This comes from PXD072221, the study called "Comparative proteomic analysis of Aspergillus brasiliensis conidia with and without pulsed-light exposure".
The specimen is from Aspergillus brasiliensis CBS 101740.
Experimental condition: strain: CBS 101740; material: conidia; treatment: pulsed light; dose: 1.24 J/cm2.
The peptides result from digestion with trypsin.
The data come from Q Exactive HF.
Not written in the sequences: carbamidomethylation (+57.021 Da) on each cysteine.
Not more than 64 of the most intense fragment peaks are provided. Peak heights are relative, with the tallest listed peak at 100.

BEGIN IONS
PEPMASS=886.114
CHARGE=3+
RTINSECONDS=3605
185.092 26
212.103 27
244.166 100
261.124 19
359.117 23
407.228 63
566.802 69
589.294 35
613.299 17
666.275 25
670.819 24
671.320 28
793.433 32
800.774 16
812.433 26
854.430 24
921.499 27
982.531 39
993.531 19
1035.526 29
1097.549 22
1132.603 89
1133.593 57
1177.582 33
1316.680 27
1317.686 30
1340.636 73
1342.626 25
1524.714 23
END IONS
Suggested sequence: YPSLTIHGIN[Deamidated]GADPSPNQTTAIYPK - high
Mods: deamidation on N10
Monoisotopic mass: 2655.3180 Da
Matched intensity: 73%
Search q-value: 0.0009
Protein: Peptidase M20 dimerisation domain-containing protein (ASPBRDRAFT_164186, A0A1L9U3D3)
Neutral mass: 2655.320 Da
Order taken from the database: Y1-P2, S3-H7, G8-I9, G11-D13, P14-S15, P16-N17, T19-I22, P24-K25
Ion assignments: 244.166 = y_2, 407.228 = y_3, 793.433 = y_7, 921.499 = y_8, 1132.603 = y_10, 566.802 = y_10(2+), 1316.680 = y_12, 261.124 = b_2, 812.433 = b_7, 982.531 = b_9, 1097.549 = b_10, 1340.636 = b_13, 670.819 = b_13(2+), 1524.714 = b_15, 185.092 = int(PS), 212.103 = int(PN), 359.117 = int(N[Deamidated]GAD), 671.320 = b_13(2+) 13C, 1317.686 = y_12 13C